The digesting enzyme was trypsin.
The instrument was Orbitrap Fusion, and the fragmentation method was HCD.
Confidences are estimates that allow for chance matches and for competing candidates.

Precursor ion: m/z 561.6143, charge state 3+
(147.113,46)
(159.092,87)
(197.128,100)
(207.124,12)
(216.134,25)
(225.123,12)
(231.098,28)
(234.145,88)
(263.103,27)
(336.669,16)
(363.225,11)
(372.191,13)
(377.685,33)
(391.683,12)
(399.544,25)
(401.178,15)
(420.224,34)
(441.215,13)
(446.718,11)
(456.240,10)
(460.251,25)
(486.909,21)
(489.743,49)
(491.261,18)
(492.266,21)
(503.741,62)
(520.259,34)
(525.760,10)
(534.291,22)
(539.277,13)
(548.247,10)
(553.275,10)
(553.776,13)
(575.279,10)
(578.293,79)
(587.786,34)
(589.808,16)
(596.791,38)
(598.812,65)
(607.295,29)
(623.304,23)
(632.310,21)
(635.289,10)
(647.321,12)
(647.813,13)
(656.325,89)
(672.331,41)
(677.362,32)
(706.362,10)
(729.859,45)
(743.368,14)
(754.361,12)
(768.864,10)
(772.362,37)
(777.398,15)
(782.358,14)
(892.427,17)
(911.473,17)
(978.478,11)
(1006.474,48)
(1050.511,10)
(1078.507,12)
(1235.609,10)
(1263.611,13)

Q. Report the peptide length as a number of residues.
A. Length: 14 residues.

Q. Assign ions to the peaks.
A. y1 +K at 147.113 | y2 +S at 234.145 | y3 +W at 420.224 | y4 +A at 491.261 | y5 +S at 578.293 | y6 +V at 677.362 | y8 +PH at 911.473 | y8^2+ at 456.240 | y9^2+ +R at 534.291 | y10^2+ +E at 598.812 | y11^2+ +D at 656.325 | y12^2+ +F at 729.859 | y12^3+ at 486.909 | b2 +(pyro)-QL at 225.123 | b3 +F at 372.191 | b6 +DER at 772.362 | b8 +PH at 1006.474 | b8^2+ at 503.741 | b9^2+ +V at 553.275 | b10^2+ +S at 596.791 | b11 +A at 1263.611 | b11^2+ at 632.310 | b13^2+ +WS at 768.864 | y2-H2O at 216.134 | y10-H2O^2+ at 589.808 | y11-H2O^2+ at 647.321 | y11-NH3^2+ at 647.813 | y13-H2O^2+ at 777.398 | b10-H2O^2+ at 587.786 | b11-H2O^2+ at 623.304 | a2 at 197.128 | a8 at 978.478 | a11 at 1235.609 | int. FD at 263.103 | int. DER at 401.178 | int. ERPH at 520.259 | int. FDER at 548.247 | immonium W at 159.092 | b9^2+ iso1 at 553.776

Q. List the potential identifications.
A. (pyro)-QLFDERPHVSAWSK
Conf.: 99%